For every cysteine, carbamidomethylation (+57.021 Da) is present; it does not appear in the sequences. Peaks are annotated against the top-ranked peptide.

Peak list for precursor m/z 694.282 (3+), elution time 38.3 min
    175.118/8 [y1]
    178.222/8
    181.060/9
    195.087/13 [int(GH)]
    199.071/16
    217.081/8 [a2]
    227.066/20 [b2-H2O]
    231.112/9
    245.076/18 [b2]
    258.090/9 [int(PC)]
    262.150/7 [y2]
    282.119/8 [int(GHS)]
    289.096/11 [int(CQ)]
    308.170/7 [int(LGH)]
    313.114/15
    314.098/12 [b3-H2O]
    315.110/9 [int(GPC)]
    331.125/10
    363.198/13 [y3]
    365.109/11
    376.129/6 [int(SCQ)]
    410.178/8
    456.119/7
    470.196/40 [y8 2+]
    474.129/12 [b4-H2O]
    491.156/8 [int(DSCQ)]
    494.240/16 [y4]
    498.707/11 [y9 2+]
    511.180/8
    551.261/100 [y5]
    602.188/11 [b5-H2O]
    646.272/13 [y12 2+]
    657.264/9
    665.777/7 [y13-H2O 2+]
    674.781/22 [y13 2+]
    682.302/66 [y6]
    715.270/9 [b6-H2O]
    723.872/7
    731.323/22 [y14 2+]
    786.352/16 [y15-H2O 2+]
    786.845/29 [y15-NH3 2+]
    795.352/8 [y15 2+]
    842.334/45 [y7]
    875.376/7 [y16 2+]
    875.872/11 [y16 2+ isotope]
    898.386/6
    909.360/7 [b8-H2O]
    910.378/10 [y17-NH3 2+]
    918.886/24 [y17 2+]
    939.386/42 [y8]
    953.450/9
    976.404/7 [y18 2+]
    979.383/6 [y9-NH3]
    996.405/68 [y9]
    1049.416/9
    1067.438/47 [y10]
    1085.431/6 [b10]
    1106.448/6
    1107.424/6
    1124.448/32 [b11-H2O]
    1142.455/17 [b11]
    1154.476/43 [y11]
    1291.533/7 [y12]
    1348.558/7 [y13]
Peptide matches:
1) EDSCQLGHSAGPCMGMTSR: 0.99
Mods: only the fixed ones | Calculated monoisotopic mass: 2079.8231 Da | Intensity explained: 86% | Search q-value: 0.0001 | Stretches of unproven order: none

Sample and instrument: Sampled organism(s): Macaca mulatta. Sample details: material: depleted plasma; health: cortical injury of primary motor cortex; time: 14 days after injury (before second infusion). Enzymatic digestion was performed using trypsin. MS instrument: Orbitrap Fusion Lumos | fragmentation: HCD.